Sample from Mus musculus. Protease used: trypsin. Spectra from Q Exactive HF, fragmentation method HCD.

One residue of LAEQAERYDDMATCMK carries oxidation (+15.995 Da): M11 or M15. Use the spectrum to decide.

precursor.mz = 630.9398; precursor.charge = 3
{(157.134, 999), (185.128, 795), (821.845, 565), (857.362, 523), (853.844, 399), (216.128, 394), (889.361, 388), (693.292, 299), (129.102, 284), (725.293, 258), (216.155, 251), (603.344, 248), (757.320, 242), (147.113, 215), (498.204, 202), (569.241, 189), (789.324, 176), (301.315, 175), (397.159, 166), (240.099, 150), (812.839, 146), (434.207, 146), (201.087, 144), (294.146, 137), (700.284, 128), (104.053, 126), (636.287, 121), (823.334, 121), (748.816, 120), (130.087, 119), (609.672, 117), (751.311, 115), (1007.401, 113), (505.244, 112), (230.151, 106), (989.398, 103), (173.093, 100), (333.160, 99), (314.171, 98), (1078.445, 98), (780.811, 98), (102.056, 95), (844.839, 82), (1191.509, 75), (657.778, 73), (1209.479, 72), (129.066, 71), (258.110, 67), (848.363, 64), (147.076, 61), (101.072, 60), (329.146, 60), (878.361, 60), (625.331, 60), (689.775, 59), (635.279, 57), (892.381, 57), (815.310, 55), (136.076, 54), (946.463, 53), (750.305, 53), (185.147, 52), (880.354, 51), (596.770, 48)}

Take y(3) at 397.159, y(4) at 498.204 and y(5) at 569.241: this evidence fits M15 and not M11. The site is M15, and the peptide is written LAEQAERYDDMATCM(+15.99)K.

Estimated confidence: 99%
Identified fragments:
* 101.072 = imm. Q
* 102.056 = imm. E
* 104.053 = imm. M
* 129.102 = y(1)-H2O
* 130.087 = y(1)-NH3
* 136.076 = imm. Y
* 147.113 = y(1)
* 157.134 = a(2)
* 173.093 = internal AT
* 185.128 = b(2)
* 201.087 = internal AE
* 230.151 = y(2)-CH4SO
* 240.099 = internal EQ-H2O
* 258.110 = internal EQ
* 294.146 = y(2)
* 314.171 = b(3)
* 329.146 = internal AEQ
* 333.160 = y(3)-CH4SO
* 397.159 = y(3)
* 434.207 = y(4)-CH4SO
* 498.204 = y(4)
* 505.244 = y(5)-CH4SO
* 569.241 = y(5)
* 636.287 = y(6)-CH4SO
* 657.778 = y(11)-CH4SO^2
* 689.775 = y(11)^2
* 693.292 = y(12)-CH4SO^2
* 700.284 = y(6)
* 725.293 = y(12)^2
* 751.311 = y(7)-CH4SO
* 757.320 = y(13)-CH4SO^2
* 780.811 = y(13)-NH3^2
* 789.324 = y(13)^2
* 815.310 = y(7)
* 821.845 = y(14)-CH4SO^2
* 844.839 = y(14)-H2O^2
* 853.844 = y(14)^2
* 857.362 = y(15)-CH4SO^2
* 880.354 = y(15)-H2O^2
* 889.361 = y(15)^2